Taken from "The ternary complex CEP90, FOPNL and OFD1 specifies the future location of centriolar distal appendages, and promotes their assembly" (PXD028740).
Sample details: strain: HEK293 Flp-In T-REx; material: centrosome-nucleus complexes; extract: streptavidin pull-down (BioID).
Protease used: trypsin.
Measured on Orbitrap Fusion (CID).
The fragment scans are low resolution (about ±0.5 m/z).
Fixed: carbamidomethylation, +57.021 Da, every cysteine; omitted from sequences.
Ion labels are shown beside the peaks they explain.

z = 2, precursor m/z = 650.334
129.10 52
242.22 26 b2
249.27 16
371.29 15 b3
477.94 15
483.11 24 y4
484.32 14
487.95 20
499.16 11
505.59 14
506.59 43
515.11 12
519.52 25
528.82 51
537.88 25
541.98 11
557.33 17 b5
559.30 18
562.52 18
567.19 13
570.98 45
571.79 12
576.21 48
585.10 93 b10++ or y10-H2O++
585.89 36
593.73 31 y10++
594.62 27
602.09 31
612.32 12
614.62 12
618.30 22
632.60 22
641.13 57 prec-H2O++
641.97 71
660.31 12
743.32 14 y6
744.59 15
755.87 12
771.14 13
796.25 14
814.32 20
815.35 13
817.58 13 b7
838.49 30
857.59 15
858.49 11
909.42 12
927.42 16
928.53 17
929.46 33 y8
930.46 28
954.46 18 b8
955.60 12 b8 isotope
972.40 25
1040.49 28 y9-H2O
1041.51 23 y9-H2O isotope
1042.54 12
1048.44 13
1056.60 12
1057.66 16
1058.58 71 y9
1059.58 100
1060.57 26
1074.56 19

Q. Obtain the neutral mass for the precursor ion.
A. 1298.653 Da = 2 × (m/z − 1.00728).

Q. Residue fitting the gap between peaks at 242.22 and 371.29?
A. The two peaks differ by 129.07; this matches glutamate (E), residue mass 129.04.

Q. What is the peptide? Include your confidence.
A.
#1 LKEADEMHTLL (99%)